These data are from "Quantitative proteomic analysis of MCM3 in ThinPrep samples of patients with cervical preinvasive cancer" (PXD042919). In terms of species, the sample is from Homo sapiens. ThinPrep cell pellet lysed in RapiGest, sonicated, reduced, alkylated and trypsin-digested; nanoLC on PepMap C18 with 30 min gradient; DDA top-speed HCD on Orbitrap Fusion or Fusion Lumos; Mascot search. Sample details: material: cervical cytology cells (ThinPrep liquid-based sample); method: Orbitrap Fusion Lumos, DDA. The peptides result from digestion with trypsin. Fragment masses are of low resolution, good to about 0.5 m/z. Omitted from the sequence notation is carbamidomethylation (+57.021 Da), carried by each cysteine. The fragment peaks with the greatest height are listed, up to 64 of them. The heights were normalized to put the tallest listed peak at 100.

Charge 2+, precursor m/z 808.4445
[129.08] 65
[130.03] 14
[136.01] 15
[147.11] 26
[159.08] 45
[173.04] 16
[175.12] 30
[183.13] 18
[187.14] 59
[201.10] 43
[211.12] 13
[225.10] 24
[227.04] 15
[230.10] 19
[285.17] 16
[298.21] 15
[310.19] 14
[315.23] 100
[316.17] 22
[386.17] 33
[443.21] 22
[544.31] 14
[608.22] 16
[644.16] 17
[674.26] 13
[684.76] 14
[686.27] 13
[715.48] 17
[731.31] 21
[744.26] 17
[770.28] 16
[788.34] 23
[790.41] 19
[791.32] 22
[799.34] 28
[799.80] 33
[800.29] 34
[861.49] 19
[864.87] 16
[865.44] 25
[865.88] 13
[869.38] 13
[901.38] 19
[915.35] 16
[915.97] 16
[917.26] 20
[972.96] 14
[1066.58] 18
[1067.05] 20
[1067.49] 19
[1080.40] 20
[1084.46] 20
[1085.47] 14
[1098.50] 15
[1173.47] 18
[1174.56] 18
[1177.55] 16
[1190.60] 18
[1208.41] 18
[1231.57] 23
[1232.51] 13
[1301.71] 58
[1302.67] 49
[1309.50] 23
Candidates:
1. SVVDLTCRLEKPAK 70%
Peak assignments: y1-18 129.08; y1 147.11; a2 159.08; b2 187.14; y2-17 201.10; y3-17 298.21; y3 315.23; y4 443.21; y12^2 715.48; prec-18^2 799.80; prec-17^2 800.29; b10 1173.47; b11 1301.71; b11 13C 1302.67